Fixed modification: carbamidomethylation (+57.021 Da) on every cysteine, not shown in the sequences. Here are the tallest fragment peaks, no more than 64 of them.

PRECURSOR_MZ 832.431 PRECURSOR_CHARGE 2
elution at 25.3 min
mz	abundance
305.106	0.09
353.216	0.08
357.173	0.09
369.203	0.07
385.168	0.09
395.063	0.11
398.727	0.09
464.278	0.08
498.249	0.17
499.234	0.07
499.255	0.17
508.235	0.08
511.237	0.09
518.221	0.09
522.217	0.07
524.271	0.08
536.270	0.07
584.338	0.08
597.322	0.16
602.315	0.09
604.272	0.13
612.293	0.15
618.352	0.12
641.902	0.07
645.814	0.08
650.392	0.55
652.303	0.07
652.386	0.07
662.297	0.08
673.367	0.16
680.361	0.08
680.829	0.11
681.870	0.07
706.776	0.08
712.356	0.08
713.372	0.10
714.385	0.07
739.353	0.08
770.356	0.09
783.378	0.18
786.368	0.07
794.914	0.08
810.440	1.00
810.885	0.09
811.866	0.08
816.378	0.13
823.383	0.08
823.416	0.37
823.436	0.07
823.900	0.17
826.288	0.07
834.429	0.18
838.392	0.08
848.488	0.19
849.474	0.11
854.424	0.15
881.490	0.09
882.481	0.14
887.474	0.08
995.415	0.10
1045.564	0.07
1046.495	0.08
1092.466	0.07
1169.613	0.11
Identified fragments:
| m/z | ion |
|---|---|
| 810.440 | y7 |
| 881.490 | y8 |
| 498.249 | b4 |
| 597.322 | b5 |
| 712.356 | b6 |
| 783.378 | b7 |
| 854.424 | b8 |
| 499.255 | y4-H2O |
| 823.436 | parent-H2O 2+ |
| 357.173 | int(VDAA) |
Leading candidate: (ac)-LNVEVDAAPPVDLNR (35%)

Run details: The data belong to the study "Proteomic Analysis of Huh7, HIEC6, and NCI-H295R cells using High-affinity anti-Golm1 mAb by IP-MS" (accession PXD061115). Sample organism: Homo sapiens. Sample conditions: strain: HIEC-6; treatment: control IgG pull-down; extract: immunoprecipitation. Proteins were subjected to digestion with trypsin. The experiment used Bruker Daltonics timsTOF series as its mass spectrometer.